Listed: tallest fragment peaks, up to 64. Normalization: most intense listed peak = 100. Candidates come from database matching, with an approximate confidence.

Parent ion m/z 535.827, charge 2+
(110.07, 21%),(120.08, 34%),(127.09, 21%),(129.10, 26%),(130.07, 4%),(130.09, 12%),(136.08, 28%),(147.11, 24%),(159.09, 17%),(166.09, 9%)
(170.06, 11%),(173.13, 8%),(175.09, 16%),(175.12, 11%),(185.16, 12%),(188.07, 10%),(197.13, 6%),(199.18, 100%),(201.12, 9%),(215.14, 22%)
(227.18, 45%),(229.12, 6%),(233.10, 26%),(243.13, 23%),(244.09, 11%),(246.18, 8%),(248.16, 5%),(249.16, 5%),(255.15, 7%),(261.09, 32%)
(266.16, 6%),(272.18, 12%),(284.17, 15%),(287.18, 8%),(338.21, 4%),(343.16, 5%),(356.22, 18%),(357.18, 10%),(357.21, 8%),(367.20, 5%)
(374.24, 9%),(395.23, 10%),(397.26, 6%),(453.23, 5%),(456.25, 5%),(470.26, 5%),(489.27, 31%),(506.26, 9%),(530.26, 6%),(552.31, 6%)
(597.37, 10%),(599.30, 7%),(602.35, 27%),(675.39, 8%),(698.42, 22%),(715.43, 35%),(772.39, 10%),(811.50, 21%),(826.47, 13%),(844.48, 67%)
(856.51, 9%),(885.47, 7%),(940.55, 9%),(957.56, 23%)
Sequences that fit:
- ILELIDQVK - 0.99
PTMs: none
Formula: C49H87N11O15
Calculated monoisotopic mass: 1069.6383 Da
Cleavages seen: 8 of 8
What each peak is:
- y1-H2O+, 129.10
- y1-NH3+, 130.09
- y1+, 147.11
- a2+, 199.18
- internal-ID-CO, 201.12
- internal-LE-CO, 215.14
- b2+, 227.18
- internal-ID, 229.12
- internal-LE, 243.13
- internal-DQ, 244.09
- y2+, 246.18
- b3-H2O+, 338.21
- internal-DQV, 343.16
- b3+, 356.22
- internal-IDQ, 357.18
- y3-NH3+, 357.21
- y3+, 374.24
- internal-IDQV, 456.25
- internal-LIDQ, 470.26
- y4+, 489.27
- y5+, 602.35
- y6+, 715.43
- y7-H2O+, 826.47
- y7+, 844.48
- y8+, 957.56

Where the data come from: Proteolytic enzyme: trypsin. Measured on Orbitrap Exploris 480 (HCD).